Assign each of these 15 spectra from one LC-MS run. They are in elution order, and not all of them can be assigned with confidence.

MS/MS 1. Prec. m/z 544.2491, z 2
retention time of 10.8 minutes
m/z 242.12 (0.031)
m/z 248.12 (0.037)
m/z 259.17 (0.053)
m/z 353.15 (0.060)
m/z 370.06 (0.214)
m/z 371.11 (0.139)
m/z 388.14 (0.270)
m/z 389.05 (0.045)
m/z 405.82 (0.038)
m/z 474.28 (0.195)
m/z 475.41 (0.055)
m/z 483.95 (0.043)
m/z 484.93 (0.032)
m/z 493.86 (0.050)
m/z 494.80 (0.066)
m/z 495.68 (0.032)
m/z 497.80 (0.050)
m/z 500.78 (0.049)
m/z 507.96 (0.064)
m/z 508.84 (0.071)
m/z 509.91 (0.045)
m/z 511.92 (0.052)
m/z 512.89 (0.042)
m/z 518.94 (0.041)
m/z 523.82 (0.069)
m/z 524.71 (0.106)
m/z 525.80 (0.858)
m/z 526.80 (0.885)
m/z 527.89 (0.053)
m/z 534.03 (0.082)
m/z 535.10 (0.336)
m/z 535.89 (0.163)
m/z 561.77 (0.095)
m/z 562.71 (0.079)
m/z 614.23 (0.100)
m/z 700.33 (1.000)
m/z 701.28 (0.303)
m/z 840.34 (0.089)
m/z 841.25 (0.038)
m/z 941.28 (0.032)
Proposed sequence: SN[Deamidated]GQPEPETK
Reliability: 0.95
What each peak is: 248.12: y2; 474.28: y4; 700.33: y6; 500.78: y9^2+; 388.14: b4; 614.23: b6; 840.34: b8; 941.28: b9; 242.12: b3-H2O; 370.06: b4-H2O; 535.10: precursor-H2O^2+; 389.05: b4 iso1; 475.41: y4 iso1; 701.28: y6 iso1; 841.25: b8 iso1

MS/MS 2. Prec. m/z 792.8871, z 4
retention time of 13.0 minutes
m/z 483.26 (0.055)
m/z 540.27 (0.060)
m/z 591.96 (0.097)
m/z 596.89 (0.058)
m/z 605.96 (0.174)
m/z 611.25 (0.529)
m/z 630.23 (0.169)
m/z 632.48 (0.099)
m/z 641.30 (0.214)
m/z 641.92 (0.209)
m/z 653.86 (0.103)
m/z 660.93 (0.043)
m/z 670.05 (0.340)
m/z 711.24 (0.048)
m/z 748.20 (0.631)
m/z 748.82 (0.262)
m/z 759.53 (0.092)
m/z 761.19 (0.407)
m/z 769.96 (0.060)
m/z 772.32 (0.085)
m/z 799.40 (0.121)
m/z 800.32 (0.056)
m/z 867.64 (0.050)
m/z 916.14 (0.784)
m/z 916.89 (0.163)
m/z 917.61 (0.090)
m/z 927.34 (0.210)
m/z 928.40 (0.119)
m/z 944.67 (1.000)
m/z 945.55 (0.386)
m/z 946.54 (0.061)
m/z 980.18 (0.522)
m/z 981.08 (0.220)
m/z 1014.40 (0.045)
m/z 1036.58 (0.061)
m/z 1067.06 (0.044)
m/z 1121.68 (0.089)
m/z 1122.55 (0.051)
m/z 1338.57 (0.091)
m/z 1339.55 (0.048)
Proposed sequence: GAP[Oxidation]GEKGEGGAP[Oxidation]GIAGPP[Oxidation]GGSGPAGPP[Oxidation]GPQGVKGER
Reliability: 0.20
Other candidates: GAP[Oxidation]GEKGEGGAP[Oxidation]GIAGPP[Oxidation]GGSGPAGPPGP[Oxidation]QGVKGER (0.05); another sequence or form (0.75)
What each peak is (best match): 867.64: y19^2+; 916.14: y20^2+; 611.25: y20^3+; 944.67: y21^2+; 630.23: y21^3+; 980.18: y22^2+; 653.86: y22^3+; 1036.58: y23^2+; 748.20: y25^3+; 1014.40: y34^3+; 799.40: b9; 605.96: b14^2+; 641.30: b15^2+; 1338.57: b16; 670.05: b16^2+; 927.34: b11 or y9; 1121.68: y25^2+ or b27^2+; 800.32: b9 iso1; 1339.55: b16 iso1

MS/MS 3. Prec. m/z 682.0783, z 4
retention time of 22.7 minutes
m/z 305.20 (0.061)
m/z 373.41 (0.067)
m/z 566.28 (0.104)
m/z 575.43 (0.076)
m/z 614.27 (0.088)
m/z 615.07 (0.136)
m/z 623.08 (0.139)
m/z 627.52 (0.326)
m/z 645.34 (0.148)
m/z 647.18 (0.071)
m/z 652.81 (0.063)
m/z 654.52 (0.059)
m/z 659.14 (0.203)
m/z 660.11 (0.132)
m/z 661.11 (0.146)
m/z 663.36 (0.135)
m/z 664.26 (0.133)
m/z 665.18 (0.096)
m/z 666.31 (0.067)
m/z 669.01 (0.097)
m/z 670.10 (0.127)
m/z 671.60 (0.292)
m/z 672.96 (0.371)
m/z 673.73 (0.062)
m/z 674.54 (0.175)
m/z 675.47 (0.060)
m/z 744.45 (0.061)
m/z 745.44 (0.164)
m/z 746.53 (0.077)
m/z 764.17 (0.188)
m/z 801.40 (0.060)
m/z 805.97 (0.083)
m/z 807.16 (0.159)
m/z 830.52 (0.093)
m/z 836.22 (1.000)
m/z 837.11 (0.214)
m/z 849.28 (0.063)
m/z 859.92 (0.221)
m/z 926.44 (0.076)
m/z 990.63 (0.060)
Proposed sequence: FASEAEDKVREDC[Carbamidomethyl]C[Carbamidomethyl]PGKPLNVFR selected as M+1
Reliability: 0.90
What each peak is: 745.44: y6; 373.41: y6^2+; 674.54: y11^2+; 659.14: y16^3+; 764.17: y19^3+; 807.16: y20^3+; 836.22: y21^3+; 859.92: y22^3+; 849.28: b14^2+; 926.44: b16^2+; 990.63: b17^2+; 305.20: y2-NH3; 623.08: b11-H2O^2+; 746.53: y6 iso1

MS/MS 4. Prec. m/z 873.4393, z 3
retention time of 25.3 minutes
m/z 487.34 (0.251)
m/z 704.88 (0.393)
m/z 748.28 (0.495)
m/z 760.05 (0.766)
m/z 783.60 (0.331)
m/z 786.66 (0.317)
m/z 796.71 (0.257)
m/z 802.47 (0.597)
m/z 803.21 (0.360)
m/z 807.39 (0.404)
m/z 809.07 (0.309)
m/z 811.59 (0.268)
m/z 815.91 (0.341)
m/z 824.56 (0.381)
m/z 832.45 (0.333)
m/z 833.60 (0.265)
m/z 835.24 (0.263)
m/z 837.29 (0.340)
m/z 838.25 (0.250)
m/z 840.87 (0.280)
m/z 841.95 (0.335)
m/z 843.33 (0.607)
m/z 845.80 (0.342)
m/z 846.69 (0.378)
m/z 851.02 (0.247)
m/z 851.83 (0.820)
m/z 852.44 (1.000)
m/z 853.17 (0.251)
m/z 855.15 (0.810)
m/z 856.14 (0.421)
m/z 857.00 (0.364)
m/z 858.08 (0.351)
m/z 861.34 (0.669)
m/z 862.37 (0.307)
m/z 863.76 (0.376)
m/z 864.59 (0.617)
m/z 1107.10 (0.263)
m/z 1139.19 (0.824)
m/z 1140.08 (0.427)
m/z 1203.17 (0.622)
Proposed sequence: IVGAPM[Oxidation]HDLLLWNHATVTTC[Carbamidomethyl]HSK selected as M+1
Reliability: 0.70
Other candidates: IVGAP[Oxidation]MHDLLLWNHATVTTC[Carbamidomethyl]HSK selected as M+1 (0.10); another sequence or form (0.20)
What each peak is (best match): 832.45: y7; 1139.19: y19^2+; 760.05: y19^3+; 783.60: y20^3+; 1203.17: y21^2+; 837.29: b8; 807.39: b14^2+; 843.33: b15^2+; 824.56: b22^3+

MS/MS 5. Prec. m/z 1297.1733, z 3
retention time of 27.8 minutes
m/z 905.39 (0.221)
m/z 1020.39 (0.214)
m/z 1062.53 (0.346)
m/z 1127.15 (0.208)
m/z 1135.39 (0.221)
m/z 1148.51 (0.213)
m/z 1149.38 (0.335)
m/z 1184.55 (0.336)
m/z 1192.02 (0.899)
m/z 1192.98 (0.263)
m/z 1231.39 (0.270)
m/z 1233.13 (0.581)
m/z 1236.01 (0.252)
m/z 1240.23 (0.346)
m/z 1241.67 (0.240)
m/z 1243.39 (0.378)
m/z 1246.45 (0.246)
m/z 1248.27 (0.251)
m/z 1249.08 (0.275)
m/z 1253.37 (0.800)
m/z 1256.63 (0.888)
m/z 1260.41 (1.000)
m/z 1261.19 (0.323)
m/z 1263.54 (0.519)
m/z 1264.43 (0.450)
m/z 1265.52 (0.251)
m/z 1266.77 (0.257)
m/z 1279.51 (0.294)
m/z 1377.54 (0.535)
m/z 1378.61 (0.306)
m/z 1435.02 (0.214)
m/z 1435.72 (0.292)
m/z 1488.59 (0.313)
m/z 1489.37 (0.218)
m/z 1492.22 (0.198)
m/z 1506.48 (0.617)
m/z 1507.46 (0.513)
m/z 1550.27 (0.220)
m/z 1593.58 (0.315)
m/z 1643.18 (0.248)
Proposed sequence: ELGHPVEEEDELESGDQDDEDEENEDDGKDQDDI selected as M+1
Reliability: 0.90
What each peak is: 905.39: y8; 1149.38: y10; 1263.54: y11; 1148.51: y20^2+; 1192.02: y21^2+; 1256.63: y22^2+; 1135.39: b10; 1506.48: b13; 1593.58: b14; 1127.15: b20^2+; 1184.55: b21^2+; 1249.08: b22^2+; 1550.27: b27^2+; 1253.37: b33^3+; 1246.45: b11-H2O; 1488.59: b13-H2O; 1020.39: y9 or b9; 1062.53: b19^2+ or y18^2+; 1377.54: b12 or y24^2+; 1435.02: b25^2+ or y25^2+; 1507.46: b13 iso1

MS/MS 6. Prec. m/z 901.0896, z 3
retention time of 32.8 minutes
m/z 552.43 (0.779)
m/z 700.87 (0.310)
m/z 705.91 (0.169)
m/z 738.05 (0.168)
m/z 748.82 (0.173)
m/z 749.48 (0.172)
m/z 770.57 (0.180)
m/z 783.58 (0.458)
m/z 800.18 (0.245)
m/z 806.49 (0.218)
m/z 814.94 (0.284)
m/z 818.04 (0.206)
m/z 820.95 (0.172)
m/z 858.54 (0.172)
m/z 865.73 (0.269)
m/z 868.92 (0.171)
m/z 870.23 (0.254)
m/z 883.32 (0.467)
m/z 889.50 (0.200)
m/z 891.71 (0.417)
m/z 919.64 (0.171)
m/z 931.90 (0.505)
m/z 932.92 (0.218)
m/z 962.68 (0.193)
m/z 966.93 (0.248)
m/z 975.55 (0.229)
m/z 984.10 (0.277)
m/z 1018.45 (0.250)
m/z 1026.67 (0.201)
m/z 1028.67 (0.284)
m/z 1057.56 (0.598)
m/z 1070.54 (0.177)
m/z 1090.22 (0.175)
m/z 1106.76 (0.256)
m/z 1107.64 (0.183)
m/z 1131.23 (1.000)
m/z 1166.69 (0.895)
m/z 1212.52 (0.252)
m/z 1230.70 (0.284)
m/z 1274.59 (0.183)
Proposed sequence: AGLQAFFQVQDC[Trioxidation]NKPSSEDDIRGK
Reliability: 0.35
Other candidates: another sequence or form (0.65)
What each peak is: 919.64: y8; 552.43: y10^2+; 748.82: y13^2+; 806.49: y14^2+; 870.23: y15^2+; 984.10: y17^2+; 1131.23: y19^2+; 1166.69: y20^2+; 1230.70: y21^2+; 820.95: y21^3+; 858.54: y22^3+; 962.68: b9; 800.18: b14^2+; 891.71: b16^2+; 1057.56: y18^2+ or b19^2+

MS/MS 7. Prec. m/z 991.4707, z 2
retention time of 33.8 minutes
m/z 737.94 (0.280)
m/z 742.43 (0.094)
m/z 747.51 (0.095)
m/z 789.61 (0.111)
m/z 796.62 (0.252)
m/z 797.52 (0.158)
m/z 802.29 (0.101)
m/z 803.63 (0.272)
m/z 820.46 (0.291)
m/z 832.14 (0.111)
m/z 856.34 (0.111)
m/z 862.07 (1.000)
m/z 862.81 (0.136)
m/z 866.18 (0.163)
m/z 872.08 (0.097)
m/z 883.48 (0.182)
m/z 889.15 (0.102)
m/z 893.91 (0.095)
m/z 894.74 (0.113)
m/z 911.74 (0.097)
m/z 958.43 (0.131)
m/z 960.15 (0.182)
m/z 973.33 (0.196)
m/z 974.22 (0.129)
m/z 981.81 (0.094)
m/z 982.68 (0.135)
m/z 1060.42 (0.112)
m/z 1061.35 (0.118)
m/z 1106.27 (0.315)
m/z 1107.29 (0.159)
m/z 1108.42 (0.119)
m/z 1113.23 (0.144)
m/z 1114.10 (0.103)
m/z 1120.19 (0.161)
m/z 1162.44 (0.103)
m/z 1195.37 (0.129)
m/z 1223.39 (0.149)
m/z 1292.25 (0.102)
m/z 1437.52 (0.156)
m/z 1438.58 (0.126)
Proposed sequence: SETGGITLDSSNPSGN[Deamidated]GFLK
Reliability: 0.80
Other candidates: another sequence or form (0.20)
What each peak is: 820.46: y8; 1223.39: y12; 1437.52: y14; 883.48: y18^2+; 1162.44: b12; 802.29: y8-H2O; 856.34: b9-H2O; 982.68: precursor-H2O^2+; 1438.58: y14 iso1

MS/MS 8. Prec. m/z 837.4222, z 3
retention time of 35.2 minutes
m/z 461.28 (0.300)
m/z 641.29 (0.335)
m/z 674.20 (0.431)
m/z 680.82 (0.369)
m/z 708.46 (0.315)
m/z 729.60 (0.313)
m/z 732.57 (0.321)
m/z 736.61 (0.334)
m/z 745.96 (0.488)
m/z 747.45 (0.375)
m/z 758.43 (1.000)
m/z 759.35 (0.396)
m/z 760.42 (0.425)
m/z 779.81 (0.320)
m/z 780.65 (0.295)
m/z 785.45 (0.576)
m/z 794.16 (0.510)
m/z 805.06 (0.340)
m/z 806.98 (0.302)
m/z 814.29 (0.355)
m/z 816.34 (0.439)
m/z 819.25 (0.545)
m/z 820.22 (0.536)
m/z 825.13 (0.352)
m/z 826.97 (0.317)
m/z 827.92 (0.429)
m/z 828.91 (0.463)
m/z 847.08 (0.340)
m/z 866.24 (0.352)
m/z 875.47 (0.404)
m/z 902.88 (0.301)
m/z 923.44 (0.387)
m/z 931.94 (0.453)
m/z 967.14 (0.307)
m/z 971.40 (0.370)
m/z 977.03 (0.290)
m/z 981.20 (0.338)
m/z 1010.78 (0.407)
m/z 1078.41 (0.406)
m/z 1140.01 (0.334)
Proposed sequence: VGPTPVHFTDVDLHAYIVSNDGR selected as M+1
Reliability: 0.90
What each peak is: 461.28: y4; 760.42: y7; 923.44: y8; 1078.41: y19^2+; 758.43: b14^2+; 794.16: b15^2+; 875.47: b16^2+; 931.94: b17^2+; 1140.01: b21^2+

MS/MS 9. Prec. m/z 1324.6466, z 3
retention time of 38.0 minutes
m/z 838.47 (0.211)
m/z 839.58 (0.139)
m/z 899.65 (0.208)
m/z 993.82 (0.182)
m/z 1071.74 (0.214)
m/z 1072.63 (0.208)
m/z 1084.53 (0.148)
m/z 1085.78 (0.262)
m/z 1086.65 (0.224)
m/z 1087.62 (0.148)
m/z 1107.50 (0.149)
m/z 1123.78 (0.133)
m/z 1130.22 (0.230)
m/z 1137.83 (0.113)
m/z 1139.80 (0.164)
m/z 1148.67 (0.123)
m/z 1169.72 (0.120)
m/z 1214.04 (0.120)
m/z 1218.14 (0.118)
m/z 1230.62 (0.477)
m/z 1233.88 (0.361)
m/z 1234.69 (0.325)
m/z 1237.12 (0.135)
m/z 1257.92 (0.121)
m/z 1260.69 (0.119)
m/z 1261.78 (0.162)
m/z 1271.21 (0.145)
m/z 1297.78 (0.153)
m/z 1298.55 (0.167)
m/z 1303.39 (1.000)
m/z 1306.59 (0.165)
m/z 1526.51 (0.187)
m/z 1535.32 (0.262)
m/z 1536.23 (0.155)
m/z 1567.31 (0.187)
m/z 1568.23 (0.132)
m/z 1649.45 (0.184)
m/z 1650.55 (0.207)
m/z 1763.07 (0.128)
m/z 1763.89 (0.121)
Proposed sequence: SLFVNINDQTNEGIM[Oxidation]HESKPFFGVQFHPEVSPGPR selected as M+1
Reliability: 0.60
Other candidates: another sequence or form (0.40)
What each peak is: 838.47: y8; 899.65: y16^2+; 1071.74: y19^2+; 1214.04: y21^2+; 1298.55: y23^2+; 1649.45: y29^2+; 1137.83: y30^3+; 1763.07: y31^2+; 1257.92: y33^3+; 1567.31: b27^2+; 1233.88: b33^3+; 839.58: y8 iso1

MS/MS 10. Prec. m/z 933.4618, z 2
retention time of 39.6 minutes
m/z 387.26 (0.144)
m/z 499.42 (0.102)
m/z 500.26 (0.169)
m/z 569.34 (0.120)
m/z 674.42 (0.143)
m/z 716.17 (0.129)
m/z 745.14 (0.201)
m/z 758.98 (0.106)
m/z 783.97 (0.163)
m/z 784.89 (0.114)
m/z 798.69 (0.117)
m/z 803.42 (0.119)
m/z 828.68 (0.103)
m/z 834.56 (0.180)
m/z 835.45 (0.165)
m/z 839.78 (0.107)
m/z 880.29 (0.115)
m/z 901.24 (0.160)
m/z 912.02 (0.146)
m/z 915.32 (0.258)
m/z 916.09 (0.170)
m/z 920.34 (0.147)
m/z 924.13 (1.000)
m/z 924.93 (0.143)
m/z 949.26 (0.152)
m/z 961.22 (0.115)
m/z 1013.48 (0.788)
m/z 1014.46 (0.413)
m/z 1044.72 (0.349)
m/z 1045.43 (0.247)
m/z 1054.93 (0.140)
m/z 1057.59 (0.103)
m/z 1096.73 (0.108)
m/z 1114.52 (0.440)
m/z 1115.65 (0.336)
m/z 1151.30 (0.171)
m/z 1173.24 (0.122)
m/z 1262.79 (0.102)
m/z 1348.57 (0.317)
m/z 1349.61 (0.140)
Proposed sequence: QM[Oxidation]QLSFTPLEQELER selected as M+1
Reliability: 0.90
What each peak is: 674.42: y5; 803.42: y6; 1013.48: y8; 1114.52: y9; 1348.57: y11; 949.26: b8; 387.26: b3-NH3; 500.26: b4-NH3; 1045.43: b9-NH3; 924.13: precursor-H2O^2+; 1014.46: y8 iso1; 1115.65: y9 iso1; 1349.61: y11 iso1

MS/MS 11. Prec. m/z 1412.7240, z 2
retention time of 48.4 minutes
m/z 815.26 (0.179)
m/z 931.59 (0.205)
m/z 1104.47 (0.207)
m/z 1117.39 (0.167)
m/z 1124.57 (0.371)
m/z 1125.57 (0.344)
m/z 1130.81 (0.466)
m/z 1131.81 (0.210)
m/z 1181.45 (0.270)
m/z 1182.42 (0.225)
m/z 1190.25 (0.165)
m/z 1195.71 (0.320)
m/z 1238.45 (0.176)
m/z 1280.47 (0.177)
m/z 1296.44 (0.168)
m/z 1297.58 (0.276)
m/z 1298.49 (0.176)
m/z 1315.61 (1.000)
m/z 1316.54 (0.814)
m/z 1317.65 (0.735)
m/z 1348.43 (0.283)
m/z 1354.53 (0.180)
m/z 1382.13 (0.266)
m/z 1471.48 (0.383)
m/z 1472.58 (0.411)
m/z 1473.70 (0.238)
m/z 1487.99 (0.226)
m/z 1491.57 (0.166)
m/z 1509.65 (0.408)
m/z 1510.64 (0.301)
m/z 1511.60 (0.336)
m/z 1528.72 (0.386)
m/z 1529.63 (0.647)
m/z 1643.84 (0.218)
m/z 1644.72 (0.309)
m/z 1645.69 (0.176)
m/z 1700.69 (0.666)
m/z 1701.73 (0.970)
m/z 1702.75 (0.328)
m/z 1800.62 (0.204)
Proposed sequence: GQILAM[Oxidation]ANPIVGN[Deamidated]GGVPDTAALDDLGLSK
Reliability: 0.85
Other candidates: another sequence or form (0.15)
What each peak is: 931.59: y9; 1315.61: y13; 1471.48: y15; 1528.72: y16; 1643.84: y17; 1700.69: y18; 815.26: b8; 1124.57: b11; 1181.45: b12; 1296.44: b13; 1509.65: b16; 1297.58: y13-H2O; 1491.57: b16-H2O; 1182.42: b12 iso1; 1316.54: y13 iso1; 1472.58: y15 iso1; 1510.64: b16 iso1

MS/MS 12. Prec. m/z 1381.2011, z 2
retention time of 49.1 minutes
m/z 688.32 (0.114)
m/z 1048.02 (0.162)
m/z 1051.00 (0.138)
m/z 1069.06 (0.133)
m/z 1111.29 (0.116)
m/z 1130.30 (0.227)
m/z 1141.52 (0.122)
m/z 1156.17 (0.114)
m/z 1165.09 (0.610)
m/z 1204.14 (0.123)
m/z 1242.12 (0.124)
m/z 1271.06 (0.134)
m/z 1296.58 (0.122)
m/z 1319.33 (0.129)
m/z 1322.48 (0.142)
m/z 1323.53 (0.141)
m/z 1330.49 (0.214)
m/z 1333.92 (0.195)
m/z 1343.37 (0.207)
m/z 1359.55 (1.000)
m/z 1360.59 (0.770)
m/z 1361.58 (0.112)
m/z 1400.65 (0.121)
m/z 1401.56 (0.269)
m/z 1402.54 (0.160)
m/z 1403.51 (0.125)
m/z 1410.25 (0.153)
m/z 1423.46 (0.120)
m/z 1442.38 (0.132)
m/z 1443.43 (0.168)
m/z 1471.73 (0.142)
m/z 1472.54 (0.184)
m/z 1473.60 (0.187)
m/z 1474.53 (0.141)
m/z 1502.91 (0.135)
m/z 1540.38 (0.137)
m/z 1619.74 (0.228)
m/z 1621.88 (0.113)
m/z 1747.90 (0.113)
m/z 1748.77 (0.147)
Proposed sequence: APGPVDAYEIQFIPTTEGVSPPFTAR selected as M+1
Reliability: 0.60
Other candidates: another sequence or form (0.40)
What each peak is: 688.32: y6; 1359.55: y13; 1472.54: y14; 1619.74: y15; 1747.90: y16; 1296.58: y24^2+; 1141.52: b11; 1401.56: b13; 1360.59: y13 iso1; 1402.54: b13 iso1; 1473.60: y14 iso1; 1748.77: y16 iso1

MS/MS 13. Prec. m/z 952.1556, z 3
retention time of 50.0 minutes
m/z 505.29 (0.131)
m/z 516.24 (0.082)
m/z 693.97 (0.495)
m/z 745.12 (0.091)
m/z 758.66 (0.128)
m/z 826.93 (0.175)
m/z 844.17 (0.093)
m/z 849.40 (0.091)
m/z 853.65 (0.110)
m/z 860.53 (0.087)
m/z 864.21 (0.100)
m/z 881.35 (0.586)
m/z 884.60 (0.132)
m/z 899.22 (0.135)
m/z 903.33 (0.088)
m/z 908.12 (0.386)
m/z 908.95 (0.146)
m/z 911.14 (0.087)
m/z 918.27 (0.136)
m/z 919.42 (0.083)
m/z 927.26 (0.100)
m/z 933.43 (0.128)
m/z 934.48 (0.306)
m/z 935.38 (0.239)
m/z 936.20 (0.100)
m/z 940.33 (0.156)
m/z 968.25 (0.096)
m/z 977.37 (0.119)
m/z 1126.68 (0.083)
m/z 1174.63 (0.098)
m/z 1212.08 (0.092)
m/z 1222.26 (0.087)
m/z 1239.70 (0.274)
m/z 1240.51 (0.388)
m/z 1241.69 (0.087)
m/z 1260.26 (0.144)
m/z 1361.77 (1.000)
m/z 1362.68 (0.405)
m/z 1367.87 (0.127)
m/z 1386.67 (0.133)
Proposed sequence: not identified

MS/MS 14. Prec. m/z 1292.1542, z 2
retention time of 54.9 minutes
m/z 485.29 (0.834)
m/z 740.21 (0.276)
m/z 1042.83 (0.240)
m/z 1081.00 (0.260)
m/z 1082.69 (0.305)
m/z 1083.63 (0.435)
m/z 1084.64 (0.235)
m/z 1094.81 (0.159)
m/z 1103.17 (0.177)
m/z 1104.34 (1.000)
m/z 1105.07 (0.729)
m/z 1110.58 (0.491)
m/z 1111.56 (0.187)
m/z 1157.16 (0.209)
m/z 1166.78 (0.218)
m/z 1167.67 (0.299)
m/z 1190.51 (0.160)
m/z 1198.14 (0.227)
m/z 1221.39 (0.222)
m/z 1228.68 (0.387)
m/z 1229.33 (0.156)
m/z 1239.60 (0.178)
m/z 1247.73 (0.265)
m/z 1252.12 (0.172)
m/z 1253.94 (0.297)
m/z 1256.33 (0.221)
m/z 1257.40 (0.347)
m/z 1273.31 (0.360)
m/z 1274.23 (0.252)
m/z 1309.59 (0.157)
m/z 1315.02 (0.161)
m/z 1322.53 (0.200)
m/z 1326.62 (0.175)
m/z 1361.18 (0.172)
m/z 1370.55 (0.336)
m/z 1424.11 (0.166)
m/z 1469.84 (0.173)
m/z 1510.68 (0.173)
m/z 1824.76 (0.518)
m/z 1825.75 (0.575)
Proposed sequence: QEGTDGGLPEEVLFGNLDLLPPSGK selected as M+1
Reliability: 0.90
What each peak is: 485.29: y5; 1110.58: y11; 1257.40: y12; 1370.55: y13; 1469.84: y14; 1824.76: y17; 1239.60: y12-H2O; 740.21: b8-H2O; 1111.56: y11 iso1; 1825.75: y17 iso1

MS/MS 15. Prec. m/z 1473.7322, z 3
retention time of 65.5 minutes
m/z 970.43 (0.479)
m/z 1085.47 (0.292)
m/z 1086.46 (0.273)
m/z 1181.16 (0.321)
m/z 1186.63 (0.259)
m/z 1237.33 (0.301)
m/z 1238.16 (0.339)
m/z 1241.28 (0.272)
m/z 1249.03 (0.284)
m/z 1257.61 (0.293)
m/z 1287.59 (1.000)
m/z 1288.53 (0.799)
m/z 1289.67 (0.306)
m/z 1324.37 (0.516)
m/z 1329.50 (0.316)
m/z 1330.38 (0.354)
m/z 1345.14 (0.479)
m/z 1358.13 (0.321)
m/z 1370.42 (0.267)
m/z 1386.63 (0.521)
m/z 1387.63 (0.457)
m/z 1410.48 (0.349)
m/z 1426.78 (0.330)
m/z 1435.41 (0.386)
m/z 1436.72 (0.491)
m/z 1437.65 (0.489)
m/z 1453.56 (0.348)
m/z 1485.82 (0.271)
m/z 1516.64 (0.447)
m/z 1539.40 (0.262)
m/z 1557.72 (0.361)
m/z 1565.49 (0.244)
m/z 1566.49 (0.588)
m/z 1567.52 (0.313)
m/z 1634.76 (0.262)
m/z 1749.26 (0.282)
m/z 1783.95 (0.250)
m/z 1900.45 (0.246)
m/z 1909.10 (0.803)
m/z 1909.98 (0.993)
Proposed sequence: VTDADVPNTPAWEAVYTILNDNEQQFVVTTDPVTNEGILK selected as M+2
Reliability: 0.65
Other candidates: VTDADVPNTPAWEAVYTILN[Deamidated]DNEQQFVVTTDPVTNEGILK selected as M+1 (0.10); VTDADVPNTPAWEAVYTILNDN[Deamidated]EQQFVVTTDPVTNEGILK selected as M+1 (0.05); another sequence or form (0.20)
What each peak is (best match): 970.43: y9; 1085.47: y10; 1186.63: y11; 1287.59: y12; 1386.63: y13; 1485.82: y14; 1181.16: y21^2+; 1237.33: y22^2+; 1345.14: y24^2+; 1909.10: y34^2+; 1566.49: b15; 1329.50: b24^2+; 1516.64: b27^2+; 1565.49: b28^2+; 1288.53: y12 iso1; 1387.63: y13 iso1; 1567.52: b15 iso1

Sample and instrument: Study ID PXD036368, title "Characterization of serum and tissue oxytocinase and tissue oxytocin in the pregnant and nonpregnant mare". Material from Equus caballus was analysed. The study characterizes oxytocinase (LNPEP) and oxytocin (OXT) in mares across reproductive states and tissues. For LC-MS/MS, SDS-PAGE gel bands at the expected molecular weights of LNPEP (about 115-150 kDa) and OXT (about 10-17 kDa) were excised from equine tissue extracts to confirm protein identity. The proteins underwent trypsin digestion. Analysis was carried out on Orbitrap Fusion. Fragment tolerance: 0.5 m/z.